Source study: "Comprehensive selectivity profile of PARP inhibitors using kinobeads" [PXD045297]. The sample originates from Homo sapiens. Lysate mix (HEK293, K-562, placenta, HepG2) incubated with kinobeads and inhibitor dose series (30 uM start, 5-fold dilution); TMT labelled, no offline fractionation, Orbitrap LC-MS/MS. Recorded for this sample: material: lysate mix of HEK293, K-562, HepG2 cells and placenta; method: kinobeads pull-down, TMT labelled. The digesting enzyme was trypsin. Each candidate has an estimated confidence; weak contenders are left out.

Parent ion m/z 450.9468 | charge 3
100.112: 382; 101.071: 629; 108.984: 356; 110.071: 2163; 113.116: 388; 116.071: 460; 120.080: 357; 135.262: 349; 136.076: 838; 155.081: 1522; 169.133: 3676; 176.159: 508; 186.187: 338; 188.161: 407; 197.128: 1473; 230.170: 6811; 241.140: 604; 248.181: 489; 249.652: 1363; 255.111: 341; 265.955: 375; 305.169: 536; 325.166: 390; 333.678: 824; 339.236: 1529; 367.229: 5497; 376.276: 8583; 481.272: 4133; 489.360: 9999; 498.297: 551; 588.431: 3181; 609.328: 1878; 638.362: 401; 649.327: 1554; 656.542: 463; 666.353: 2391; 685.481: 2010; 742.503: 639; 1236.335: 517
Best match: (tmt)-HNQGPVIK(tmt), 99%
Modifications: a TMT 6/10/11-plex tag on the N-terminus and a TMT 6/10/11-plex tag on K8
Chemical formula: C55[13C]8H105N15[15N]2O15
Theoretical neutral mass: 1349.8185 Da
Precursor error: +0.0 ppm
Share of listed intensity explained: 87%
Backbone bonds with an ion: 7 of 7
From protein: Small ribosomal subunit protein uS7m (MRPS7, Q9Y2R9)
Residues: 214-221
Taxon: Homo sapiens
Peptide ends: one end was not made by the enzyme
Identified fragments:
101.07	imm(Q)
110.07	imm(H)
155.08	internal GP
169.13	internal PV-CO
197.13	internal PV
230.17	whole tag
241.14	b2++
305.17	b3++
325.17	b4-NH3++
333.68	b4++
339.24	a1
367.23	b1
376.28	y1
481.27	b2
489.36	y2
588.43	y3
609.33	b3
649.33	b4-NH3
666.35	b4
685.48	y4
742.50	y5